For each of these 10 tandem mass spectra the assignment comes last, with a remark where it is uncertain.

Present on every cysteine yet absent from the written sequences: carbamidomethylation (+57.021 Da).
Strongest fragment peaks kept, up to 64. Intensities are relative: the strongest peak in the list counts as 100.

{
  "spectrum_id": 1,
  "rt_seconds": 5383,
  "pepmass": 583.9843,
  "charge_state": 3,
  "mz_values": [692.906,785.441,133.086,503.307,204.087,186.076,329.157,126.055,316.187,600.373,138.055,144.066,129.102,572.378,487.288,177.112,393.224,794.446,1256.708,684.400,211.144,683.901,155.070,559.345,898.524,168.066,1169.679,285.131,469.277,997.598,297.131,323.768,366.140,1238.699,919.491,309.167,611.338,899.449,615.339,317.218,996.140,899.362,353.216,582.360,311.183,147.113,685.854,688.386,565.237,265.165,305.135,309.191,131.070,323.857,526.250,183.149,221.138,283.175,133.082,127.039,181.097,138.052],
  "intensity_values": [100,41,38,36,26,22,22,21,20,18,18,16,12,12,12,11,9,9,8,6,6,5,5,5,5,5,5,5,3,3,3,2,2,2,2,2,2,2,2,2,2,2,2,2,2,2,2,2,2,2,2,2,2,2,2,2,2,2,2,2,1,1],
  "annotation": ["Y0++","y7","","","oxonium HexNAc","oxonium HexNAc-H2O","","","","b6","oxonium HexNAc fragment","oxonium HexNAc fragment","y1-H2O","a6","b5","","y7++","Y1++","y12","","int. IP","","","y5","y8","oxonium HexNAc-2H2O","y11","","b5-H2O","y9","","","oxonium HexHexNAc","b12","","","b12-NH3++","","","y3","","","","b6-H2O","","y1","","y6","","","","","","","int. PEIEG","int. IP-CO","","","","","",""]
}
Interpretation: KSATVIPEIEGIK + O-linked sugar of composition HexNAc1Hex1 (+365.132 Da) (site open)
P(correct): 90%

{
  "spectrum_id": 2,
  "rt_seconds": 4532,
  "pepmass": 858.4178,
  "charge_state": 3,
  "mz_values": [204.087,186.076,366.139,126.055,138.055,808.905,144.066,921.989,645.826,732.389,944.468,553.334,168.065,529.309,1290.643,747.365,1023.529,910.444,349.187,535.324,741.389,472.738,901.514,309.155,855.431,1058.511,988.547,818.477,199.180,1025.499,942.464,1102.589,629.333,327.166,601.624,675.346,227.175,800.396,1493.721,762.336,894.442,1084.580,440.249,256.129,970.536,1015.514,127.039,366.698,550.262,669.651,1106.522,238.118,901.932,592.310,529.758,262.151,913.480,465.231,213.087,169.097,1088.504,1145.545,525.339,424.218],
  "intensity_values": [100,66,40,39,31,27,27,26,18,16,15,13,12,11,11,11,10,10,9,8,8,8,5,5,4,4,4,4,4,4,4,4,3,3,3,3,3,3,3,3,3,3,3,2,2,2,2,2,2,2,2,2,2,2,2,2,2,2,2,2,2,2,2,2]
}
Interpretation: none found

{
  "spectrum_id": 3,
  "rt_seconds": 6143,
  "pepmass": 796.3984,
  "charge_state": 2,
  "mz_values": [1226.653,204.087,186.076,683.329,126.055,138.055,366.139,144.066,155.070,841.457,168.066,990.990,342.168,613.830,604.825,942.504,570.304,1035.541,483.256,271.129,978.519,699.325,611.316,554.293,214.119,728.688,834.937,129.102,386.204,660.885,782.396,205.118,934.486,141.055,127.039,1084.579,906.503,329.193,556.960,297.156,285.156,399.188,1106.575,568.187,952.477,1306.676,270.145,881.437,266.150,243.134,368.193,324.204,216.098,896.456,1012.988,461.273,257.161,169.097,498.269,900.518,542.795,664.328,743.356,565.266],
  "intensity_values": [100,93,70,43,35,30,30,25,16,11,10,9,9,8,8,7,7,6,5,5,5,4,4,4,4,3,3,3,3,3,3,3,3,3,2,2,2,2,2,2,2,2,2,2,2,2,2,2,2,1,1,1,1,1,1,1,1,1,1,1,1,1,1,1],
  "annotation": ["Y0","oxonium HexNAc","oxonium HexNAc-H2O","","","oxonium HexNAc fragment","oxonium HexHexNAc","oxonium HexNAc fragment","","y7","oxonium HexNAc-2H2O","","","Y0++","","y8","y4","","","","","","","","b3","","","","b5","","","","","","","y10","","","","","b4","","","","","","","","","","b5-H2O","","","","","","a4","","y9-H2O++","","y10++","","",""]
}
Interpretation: AAAATGTIFTFR with O-linked sugar of composition HexNAc1Hex1 (+365.132 Da); the site is not settled
P(correct): 90%

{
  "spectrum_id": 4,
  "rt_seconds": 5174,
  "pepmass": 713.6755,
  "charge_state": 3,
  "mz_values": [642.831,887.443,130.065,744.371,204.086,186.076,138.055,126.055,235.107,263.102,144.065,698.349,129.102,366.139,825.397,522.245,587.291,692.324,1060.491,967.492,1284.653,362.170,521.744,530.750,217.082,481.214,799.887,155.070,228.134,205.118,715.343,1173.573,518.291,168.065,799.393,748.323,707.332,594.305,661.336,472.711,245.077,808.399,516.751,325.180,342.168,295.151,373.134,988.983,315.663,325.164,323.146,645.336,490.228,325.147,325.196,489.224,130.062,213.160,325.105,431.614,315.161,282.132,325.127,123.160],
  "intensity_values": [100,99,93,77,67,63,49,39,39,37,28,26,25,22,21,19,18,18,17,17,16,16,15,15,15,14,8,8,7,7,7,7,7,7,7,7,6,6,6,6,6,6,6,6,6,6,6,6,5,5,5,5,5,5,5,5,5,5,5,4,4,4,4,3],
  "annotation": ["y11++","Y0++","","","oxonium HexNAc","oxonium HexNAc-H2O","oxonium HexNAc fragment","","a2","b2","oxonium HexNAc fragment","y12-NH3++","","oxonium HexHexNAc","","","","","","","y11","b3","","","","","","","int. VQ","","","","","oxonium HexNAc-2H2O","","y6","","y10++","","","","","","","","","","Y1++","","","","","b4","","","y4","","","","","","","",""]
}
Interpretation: DFVQPPT[Glycan:O-HexNAc1Hex1]KICVGCPR
P(correct): 90%

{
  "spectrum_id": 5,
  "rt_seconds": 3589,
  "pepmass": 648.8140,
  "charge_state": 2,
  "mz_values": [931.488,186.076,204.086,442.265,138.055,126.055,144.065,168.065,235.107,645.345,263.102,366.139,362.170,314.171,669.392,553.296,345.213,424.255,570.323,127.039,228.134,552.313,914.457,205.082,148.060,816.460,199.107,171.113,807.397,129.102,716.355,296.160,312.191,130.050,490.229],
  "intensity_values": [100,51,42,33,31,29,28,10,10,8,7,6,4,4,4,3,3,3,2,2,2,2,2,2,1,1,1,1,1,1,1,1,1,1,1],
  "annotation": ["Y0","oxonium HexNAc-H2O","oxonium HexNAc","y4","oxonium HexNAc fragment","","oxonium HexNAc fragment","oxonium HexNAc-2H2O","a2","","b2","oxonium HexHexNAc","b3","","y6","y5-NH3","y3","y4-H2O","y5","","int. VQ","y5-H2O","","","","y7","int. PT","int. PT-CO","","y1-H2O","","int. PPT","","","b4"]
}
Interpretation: DFVQPPT[Glycan:O-HexNAc1Hex1]K
P(correct): 90%

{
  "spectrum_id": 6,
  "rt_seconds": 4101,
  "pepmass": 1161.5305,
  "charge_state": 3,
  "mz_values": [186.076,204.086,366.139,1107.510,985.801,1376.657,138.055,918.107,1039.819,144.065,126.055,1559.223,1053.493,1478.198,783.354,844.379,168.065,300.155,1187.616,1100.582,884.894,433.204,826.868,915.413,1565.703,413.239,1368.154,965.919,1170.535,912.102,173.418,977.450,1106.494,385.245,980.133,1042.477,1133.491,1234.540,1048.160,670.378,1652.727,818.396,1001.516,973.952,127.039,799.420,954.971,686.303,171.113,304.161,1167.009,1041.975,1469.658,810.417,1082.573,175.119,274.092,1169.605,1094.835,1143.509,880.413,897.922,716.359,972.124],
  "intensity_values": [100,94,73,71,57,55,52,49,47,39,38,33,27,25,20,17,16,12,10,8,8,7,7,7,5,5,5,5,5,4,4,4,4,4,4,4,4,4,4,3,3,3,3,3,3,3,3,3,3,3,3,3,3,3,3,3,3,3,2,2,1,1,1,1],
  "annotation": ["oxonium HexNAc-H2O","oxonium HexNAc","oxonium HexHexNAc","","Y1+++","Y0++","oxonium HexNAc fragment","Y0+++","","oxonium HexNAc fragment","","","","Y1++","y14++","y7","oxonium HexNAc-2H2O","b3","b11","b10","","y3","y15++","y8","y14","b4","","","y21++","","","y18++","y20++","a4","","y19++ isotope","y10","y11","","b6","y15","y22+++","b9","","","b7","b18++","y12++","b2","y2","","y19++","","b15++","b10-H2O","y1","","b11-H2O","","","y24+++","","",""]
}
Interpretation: IGEIKEETTVSPPHTSMAPAQDEER with O-linked sugar of composition HexNAc2Hex2 (+730.264 Da) (unlocalised)
P(correct): 90%

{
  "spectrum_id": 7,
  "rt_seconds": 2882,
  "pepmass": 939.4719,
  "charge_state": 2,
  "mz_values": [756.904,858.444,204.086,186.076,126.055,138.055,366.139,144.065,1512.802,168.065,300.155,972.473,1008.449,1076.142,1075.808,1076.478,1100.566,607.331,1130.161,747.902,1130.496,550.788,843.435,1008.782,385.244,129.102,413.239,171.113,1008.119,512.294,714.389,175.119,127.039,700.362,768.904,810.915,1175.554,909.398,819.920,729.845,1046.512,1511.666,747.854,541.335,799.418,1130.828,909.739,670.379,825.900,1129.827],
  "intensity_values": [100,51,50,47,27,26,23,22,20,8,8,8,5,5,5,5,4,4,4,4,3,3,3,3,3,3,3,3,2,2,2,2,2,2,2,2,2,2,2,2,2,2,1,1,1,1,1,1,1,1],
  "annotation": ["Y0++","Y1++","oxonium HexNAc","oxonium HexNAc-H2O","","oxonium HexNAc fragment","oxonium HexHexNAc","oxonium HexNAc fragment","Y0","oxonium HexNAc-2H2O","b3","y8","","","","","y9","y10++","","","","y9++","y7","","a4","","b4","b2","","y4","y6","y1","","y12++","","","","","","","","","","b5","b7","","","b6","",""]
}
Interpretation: IGEIKEETTSHLR + O-linked sugar of composition HexNAc1Hex1 (+365.132 Da) (site open)
P(correct): 90%

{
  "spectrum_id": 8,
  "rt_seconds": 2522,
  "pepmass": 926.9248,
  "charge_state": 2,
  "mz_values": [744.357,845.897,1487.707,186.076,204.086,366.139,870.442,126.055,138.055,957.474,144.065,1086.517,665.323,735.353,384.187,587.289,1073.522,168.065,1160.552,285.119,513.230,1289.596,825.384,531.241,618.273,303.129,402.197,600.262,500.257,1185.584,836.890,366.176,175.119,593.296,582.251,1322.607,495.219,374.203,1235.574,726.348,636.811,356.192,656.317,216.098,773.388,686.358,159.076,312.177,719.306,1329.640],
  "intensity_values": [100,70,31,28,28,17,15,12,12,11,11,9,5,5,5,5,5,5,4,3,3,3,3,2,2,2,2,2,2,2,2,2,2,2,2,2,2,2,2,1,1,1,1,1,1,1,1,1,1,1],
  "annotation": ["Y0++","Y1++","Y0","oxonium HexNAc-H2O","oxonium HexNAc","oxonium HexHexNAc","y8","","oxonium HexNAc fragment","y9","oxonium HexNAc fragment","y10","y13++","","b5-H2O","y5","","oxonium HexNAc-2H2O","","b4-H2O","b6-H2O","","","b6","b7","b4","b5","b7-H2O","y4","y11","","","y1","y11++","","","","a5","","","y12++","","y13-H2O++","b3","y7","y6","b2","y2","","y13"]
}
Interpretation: SAGSVESPSVSSTHR + O-linked sugar of composition HexNAc1Hex1 (+365.132 Da) (site open)
P(correct): 90%

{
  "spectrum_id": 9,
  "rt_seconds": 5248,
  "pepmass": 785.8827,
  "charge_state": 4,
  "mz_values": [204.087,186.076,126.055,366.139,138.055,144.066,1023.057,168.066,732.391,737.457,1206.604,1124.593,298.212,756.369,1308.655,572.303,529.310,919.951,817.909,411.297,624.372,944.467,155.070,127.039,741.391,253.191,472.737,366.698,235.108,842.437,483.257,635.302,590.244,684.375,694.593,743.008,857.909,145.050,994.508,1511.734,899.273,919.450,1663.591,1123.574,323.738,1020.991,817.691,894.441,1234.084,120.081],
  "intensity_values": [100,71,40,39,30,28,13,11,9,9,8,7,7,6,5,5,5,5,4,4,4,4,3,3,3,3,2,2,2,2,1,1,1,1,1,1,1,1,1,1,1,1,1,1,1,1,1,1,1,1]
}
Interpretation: no reliable match

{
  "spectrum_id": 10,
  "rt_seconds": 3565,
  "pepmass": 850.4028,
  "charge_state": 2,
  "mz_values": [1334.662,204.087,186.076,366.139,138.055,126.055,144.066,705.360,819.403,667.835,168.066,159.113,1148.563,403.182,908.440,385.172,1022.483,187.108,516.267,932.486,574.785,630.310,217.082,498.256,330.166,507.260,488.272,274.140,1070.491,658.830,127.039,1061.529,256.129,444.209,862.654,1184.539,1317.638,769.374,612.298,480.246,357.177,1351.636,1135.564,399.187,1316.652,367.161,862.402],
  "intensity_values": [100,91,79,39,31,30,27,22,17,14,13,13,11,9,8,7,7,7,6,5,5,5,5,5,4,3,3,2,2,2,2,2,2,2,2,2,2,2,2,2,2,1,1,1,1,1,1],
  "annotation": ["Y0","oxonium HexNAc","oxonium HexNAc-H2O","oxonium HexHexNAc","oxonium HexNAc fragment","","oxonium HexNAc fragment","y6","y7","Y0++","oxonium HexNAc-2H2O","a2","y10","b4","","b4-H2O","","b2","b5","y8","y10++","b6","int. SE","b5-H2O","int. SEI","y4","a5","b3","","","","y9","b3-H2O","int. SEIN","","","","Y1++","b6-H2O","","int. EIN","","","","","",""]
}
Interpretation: SVSEINPTTQMK and O-linked sugar of composition HexNAc1Hex1 (+365.132 Da), position not fixed by the fragments
P(correct): 90%

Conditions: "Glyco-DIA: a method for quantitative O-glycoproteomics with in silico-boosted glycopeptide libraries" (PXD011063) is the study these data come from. Sampled organism(s): Homo sapiens. Method development for quantitative O-glycoproteomics using data-independent acquisition with a spectral library of core1 O-glycopeptides built from cell lines and human serum. Serum digested with trypsin after RapiGest, reduction and alkylation; C18 cleanup; neuraminidase desialylation; Jacalin lectin weak affinity chromatography for T/Tn glycopeptides; high-pH fractionation; Orbitrap Fusion HCD DDA. The proteins were cleaved with trypsin. Note that the data were acquired on Orbitrap Fusion with HCD fragmentation.